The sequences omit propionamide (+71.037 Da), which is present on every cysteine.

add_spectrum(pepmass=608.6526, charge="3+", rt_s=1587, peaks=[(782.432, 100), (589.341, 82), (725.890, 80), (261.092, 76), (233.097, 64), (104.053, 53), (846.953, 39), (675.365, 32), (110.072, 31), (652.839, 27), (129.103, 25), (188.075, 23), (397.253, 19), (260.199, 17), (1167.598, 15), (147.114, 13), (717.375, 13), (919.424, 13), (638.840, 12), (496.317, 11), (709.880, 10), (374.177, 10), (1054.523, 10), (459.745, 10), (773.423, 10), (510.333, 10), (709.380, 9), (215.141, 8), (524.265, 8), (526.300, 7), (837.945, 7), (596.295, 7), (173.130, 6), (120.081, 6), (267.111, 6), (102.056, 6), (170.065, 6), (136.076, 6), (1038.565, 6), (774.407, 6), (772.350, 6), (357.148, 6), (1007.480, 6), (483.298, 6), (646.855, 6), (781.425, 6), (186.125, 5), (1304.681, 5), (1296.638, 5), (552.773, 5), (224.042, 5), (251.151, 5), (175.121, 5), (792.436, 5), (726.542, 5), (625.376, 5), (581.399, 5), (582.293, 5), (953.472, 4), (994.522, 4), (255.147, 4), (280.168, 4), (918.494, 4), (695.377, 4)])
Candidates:
1) MELTGDPDRALVEHLK, probability 99%
Mods: none | Theoretical neutral mass: 1822.9247 Da | Mass error: +6.2 ppm | Matched intensity: 68% | Backbone bonds with an ion: 10 of 15 | Protein match: Uncharacterized protein (SAMN02745219_02334, A0A1M6II45)
Marked peaks:
y1 147.114
y2 260.199
y4 526.300
y8++ 483.298
y10++ 589.341
y11++ 646.855
y12++ 675.365
y13++ 725.890
y14++ 782.432
y15++ 846.953
b2 261.092
b3 374.177
y1-H2O 129.103
y13-NH3++ 717.375
y14-H2O++ 773.423
y15-H2O++ 837.945
a2 233.097
internal LT 215.141
internal HL 251.151
internal EH 267.111
immonium E 102.056
immonium M 104.053
immonium H 110.072

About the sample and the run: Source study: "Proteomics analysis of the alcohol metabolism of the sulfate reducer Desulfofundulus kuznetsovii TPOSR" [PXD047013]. Material from Desulfofundulus sp. TPOSR was analysed. Conditions of this sample: strain: TPOSR (DSM 110707); genome: GCF_011393055.1; material: cells; treatment: lactate (20 mM) as electron donor; time: mid-exponential phase. Proteolysis was carried out with trypsin. Measured on Orbitrap Exploris 480 (HCD).